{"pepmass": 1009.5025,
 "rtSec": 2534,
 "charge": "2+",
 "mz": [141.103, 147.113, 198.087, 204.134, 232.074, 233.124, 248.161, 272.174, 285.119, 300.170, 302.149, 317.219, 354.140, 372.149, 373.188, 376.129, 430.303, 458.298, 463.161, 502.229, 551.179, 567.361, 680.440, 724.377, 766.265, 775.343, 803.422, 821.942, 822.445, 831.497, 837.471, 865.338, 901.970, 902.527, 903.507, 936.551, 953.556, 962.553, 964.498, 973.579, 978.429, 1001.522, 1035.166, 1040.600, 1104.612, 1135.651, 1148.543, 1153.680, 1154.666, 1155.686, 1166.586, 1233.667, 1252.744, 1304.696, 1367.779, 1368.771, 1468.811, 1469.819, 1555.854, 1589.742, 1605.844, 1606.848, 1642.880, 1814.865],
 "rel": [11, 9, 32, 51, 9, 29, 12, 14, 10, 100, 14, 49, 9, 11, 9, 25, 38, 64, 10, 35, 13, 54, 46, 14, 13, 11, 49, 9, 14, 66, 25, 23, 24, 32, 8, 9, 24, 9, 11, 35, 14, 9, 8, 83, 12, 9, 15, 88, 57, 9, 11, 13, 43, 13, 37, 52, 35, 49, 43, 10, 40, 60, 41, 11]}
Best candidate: GSAC[+57.0215]SSTDVLSC[+57.0215]ILHLLGK
Chance of being right: 0.99
Mods: carbamidomethylation on C4 and carbamidomethylation on C12; Error: -3.4 ppm; Intensity explained: 49%; Protein's organism: Homo sapiens; Measured neutral mass: 2016.990 Da; Order taken from the database: G1-A3, C12-I13
Assigned peaks:
147.113  y(1)
198.087  b(3)-H2O
204.134  y(2)
232.074  internal-AC[+57.0215]
317.219  y(3)
376.129  b(4)
430.303  y(4)
463.161  b(5)
567.361  y(5)
680.440  y(6)
766.265  b(8)
821.942  y(15)^2
822.445  y(15)^2 isotope
865.338  b(9)
901.970  y(16)^2
953.556  y(8)
978.429  b(10)
1040.600  y(9)
1135.651  y(10)-H2O
1153.680  y(10)
1252.744  y(11)
1367.779  y(12)
1468.811  y(13)
1469.819  y(13) isotope
1555.854  y(14)
1642.880  y(15)
1814.865  b(17)

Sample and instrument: Sample organism: Homo sapiens. Experimental condition: run type: fraction series; strain: Hep3B; material: cells; health: hepatocellular carcinoma; method: Q Exactive, data-dependent LC-MS/MS; fraction: fraction 22. Peptides were fragmented with HCD.